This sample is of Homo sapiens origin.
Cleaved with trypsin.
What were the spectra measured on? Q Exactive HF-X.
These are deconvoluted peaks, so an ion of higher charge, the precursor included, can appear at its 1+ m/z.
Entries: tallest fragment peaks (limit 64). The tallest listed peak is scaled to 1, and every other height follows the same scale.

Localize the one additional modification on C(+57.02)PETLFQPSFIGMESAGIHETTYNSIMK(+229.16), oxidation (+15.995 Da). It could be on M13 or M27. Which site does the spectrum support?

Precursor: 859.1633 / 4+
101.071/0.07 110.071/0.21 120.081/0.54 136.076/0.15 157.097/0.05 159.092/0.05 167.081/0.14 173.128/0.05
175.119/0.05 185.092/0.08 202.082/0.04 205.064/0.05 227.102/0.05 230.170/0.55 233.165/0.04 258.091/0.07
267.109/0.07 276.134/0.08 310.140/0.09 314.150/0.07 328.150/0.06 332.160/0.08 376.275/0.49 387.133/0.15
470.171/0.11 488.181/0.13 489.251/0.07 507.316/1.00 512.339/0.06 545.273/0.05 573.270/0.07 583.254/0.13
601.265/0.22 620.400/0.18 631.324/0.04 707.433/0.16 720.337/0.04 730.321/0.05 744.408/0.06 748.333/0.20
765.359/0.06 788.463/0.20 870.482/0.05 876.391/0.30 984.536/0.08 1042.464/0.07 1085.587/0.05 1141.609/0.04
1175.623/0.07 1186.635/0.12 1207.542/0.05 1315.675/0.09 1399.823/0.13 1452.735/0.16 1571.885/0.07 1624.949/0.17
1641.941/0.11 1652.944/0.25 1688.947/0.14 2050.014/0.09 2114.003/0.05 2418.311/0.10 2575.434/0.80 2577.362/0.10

The modification must be on M13, not on M27, to fit y2 at 507.316, y3 at 620.400 and y10 at 1452.735. Site assignment: M13 (C(+57.02)PETLFQPSFIGM(+15.99)ESAGIHETTYNSIMK(+229.16)).

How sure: fairly confident
Marked peaks: 101.07 (imm(Q)), 110.07 (imm(H)), 120.08 (imm(F)), 136.08 (imm(Y)), 157.10 (int. PS-CO), 167.08 (int. PS-H2O), 185.09 (int. PS), 202.08 (int. NS), 205.06 (int. GM(+15.99)), 227.10 (int. PE), 230.17 (whole tag), 258.09 (b2), 267.11 (int. HE), 276.13 (int. FQ), 310.14 (int. PET-H2O), 314.15 (int. PSF-H2O), 328.15 (int. PET), 332.16 (int. PSF), 376.28 (y1), 387.13 (b3), 470.17 (b4-H2O), 488.18 (b4), 507.32 (y2), 573.27 (a5), 583.25 (b5-H2O), 601.27 (b5), 620.40 (y3), 707.43 (y4), 720.34 (a6), 730.32 (b6-H2O), 748.33 (b6), 876.39 (b7), 984.54 (y6), 1042.46 (b9-H2O), 1085.59 (y7), 1186.64 (y8), 1207.54 (b10), 1315.68 (y9), 1452.74 (y10), 2050.01 (y17-CH4SO), 2114.00 (y17)